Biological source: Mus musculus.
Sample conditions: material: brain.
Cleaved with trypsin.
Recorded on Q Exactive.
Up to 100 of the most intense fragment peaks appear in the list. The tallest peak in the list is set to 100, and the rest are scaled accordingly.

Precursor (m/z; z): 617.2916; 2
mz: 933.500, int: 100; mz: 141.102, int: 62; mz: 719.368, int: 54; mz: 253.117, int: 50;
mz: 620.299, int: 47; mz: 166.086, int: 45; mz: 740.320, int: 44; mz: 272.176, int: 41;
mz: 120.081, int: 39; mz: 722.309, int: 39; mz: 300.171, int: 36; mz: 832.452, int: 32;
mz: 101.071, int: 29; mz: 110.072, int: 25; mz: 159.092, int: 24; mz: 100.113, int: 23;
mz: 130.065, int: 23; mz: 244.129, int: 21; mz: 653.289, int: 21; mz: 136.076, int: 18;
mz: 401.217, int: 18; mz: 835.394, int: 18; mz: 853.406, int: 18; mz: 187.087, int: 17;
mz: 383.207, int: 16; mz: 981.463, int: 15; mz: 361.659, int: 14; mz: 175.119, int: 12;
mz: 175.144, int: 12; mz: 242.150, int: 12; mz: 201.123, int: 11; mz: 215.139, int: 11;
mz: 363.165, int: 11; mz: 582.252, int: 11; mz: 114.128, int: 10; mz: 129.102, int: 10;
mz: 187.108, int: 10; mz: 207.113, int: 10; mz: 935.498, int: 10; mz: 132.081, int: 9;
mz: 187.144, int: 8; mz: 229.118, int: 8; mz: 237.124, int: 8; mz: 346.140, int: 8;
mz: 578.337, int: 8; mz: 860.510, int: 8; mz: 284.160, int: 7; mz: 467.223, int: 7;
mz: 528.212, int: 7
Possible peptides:
1) HDTLDASLQSF [confident]
Modifications: none; Calculated monoisotopic mass: 1232.5673 Da; Error: +1.1 ppm; Cleavages seen: 7 of 10; Organism: Mus musculus; Cleavage: one end was not made by the enzyme; Order not shown by the fragments: H1-L4
Explained peaks: 101.071 [imm. Q], 110.072 [imm. H], 120.081 [imm. F], 166.086 [y1], 253.117 [y2], 361.659 [b7-H2O++], 363.165 [y3-H2O], 467.223 [b4], 582.252 [b5], 653.289 [b6], 722.309 [b7-H2O], 740.320 [b7], 835.394 [b8-H2O], 853.406 [b8], 981.463 [b9]